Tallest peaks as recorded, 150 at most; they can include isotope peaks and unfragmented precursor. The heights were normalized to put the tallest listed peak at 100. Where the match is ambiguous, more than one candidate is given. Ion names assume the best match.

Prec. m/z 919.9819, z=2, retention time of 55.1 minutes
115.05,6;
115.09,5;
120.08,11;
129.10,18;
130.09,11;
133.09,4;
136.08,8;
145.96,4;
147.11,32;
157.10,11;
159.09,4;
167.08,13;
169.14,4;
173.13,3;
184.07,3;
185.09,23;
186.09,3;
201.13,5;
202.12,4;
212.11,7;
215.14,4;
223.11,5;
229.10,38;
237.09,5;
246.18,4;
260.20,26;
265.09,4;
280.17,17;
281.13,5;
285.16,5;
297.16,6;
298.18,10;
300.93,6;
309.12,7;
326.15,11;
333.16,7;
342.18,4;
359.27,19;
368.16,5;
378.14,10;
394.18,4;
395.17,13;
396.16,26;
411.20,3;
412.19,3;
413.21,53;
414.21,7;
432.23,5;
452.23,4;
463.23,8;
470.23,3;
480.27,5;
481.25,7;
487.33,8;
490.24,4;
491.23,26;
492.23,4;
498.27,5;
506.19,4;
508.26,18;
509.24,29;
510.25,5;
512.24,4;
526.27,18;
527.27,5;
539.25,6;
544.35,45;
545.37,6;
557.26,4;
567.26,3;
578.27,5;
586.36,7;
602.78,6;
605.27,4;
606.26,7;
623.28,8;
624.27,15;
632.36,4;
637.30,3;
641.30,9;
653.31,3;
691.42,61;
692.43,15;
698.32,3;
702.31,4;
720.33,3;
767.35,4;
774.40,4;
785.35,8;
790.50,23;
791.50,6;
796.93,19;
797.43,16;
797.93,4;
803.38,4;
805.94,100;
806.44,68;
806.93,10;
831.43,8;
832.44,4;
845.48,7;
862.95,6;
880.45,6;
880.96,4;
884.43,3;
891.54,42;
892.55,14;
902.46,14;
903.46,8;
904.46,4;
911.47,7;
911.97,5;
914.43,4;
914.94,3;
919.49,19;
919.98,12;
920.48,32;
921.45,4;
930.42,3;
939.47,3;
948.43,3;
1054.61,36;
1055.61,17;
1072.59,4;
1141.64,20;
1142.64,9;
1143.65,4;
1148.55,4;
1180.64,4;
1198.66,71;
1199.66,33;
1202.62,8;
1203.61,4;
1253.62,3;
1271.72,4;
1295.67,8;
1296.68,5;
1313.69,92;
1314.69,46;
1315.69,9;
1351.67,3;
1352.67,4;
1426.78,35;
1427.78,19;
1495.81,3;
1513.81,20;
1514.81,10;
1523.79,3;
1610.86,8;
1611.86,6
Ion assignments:
147.11: y1
260.20: y2
359.27: y3
487.33: y4
544.35: y5
691.42: y6
790.50: y7
891.54: y8
1054.61: y9
1141.64: y10
1198.66: y11
1313.69: y12
1426.78: y13
1513.81: y14
1610.86: y15
805.94: y15^2
115.05: b2
229.10: b3
326.15: b4
526.27: b6
641.30: b7
698.32: b8
785.35: b9
948.43: b10
129.10: y1-H2O
130.09: y1-NH3
1180.64: y11-H2O
1495.81: y14-H2O
796.93: y15-H2O^2
309.12: b4-NH3
395.17: b5-H2O
396.16: b5-NH3
508.26: b6-H2O
509.24: b6-NH3
623.28: b7-H2O
624.27: b7-NH3
498.27: a6
911.47: precursor-NH3^2
919.98: precursor^2
157.10: int. PS-CO
167.08: int. PS-H2O
173.13: int. SL-CO
185.09: int. PS
186.09: int. GQ
201.13: int. SL
212.11: int. NP
280.17: int. PSL-H2O
285.16: int. GQV
298.18: int. PSL
333.16: int. FGQ
413.21: int. PSLD
432.23: int. VFGQ
470.23: int. PSLDG
120.08: imm F
136.08: imm Y
414.21: int. PSLD M+1
510.25: b6-NH3 M+1
692.43: y6 M+1
791.50: y7 M+1
797.43: y15-H2O^2 M+1
797.93: y15-H2O^2 M+2
806.44: y15^2 M+1
806.93: y15^2 M+2
892.55: y8 M+1
911.97: precursor-NH3^2 M+1
1055.61: y9 M+1
1142.64: y10 M+1
1143.65: y10 M+2
1199.66: y11 M+1
1314.69: y12 M+1
1315.69: y12 M+2
1427.78: y13 M+1
1514.81: y14 M+1
1611.86: y15 M+1
Rank 1: GGNPSLDGSYTVFGQVIK - confident, 99%
Formula: C82H127N21O27
Bonds covered: 16 of 17
Residues the ladder does not order: none

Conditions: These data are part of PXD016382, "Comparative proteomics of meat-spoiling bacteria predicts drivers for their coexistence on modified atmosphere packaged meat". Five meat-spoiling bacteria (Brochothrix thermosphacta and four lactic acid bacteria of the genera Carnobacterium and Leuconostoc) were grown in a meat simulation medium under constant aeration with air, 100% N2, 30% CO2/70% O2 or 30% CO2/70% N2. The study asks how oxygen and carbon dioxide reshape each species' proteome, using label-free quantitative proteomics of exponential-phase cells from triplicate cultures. Conditions of this sample: material: bacterial cells; medium: meat simulation medium; time: exponential growth phase. Proteins were digested with trypsin. The instrument in this experiment was Q Exactive HF-X; ions were fragmented by HCD.